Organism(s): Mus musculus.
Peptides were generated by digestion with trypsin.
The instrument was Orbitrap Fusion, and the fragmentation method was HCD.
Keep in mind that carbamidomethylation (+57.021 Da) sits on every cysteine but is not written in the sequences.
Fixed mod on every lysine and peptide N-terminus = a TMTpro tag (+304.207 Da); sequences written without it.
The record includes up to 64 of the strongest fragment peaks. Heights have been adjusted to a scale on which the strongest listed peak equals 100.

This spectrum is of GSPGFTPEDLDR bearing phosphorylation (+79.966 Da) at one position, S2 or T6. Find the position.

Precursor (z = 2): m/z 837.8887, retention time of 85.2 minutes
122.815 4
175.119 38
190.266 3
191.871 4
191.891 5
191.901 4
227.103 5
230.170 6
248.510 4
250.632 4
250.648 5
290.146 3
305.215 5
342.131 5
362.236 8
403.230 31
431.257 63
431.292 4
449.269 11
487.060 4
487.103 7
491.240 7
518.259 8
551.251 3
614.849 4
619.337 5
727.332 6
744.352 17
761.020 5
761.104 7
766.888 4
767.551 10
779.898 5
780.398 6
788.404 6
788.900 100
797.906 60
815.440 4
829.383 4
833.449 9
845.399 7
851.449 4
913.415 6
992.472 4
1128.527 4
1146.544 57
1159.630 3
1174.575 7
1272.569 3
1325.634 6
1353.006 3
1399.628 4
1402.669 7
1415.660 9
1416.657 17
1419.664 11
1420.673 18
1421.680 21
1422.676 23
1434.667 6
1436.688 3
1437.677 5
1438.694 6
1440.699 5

Modified at S2: GS[+79.9663]PGFTPEDLDR. The fragment evidence, y7 at 845.399, y8 at 992.472 and y10 at 1146.544, agrees with S2 but not with T6.

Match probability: 99%
Marked peaks: 175.119 (y1); 227.103 (internal PE); 290.146 (y2); 305.215 (tag ion); 342.131 (internal PED); 362.236 (b1); 403.230 (y3); 431.257 (b2-H3PO4); 518.259 (y4); 727.332 (y6-NH3); 744.352 (y6); 788.900 (parent-H3PO4^2+); 829.383 (parent-NH3^2+); 833.449 (b6-H3PO4); 845.399 (y7); 913.415 (b6-H2O); 992.472 (y8); 1128.527 (y10-H2O); 1146.544 (y10); 1174.575 (b9-H3PO4)